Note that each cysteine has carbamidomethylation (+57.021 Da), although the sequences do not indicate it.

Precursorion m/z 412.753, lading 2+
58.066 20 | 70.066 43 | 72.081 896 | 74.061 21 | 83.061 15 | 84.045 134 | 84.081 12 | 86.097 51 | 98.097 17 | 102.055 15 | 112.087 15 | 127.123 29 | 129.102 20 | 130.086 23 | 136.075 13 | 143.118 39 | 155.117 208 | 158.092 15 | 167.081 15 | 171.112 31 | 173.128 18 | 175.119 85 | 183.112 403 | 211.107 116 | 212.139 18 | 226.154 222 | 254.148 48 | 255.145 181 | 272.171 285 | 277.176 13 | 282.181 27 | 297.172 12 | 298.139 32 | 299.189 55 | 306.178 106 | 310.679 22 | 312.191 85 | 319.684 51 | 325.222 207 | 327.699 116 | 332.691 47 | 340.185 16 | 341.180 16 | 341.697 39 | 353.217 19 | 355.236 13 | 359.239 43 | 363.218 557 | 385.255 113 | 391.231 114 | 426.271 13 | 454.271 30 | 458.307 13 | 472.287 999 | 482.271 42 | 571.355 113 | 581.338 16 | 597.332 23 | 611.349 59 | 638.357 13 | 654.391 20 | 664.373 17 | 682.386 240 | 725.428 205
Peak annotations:
m/z 175.12: y1
m/z 272.17: y2
m/z 654.39: y6
m/z 327.70: y6++
m/z 171.11: b2
m/z 355.24: b4
m/z 158.09: y1-NH3
m/z 255.15: y2-NH3
m/z 143.12: a2
m/z 312.19: LTP internal
m/z 70.07: P immonium
m/z 72.08: V immonium
m/z 74.06: T immonium
m/z 86.10: L/I immonium
m/z 112.09: R-NH3 immonium
Top candidate: AVALTPPR (possible, 40%)
Precursor neutral mass: 823.491 Da

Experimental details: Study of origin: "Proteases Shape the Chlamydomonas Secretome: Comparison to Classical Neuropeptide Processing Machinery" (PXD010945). Biological source: Chlamydomonas reinhardtii. Soluble secretome of mating Chlamydomonas reinhardtii gametes (plus and minus mixed) was analysed to find proteases and cleaved extracellular matrix proteins such as pherophorins. Proteins were fractionated by SDS-PAGE gel slices and identified by LC-MS/MS. Runs are replicate secretome preparations without a comparison between conditions. Cleaved with trypsin. Measurements were performed with Orbitrap Fusion as the instrument.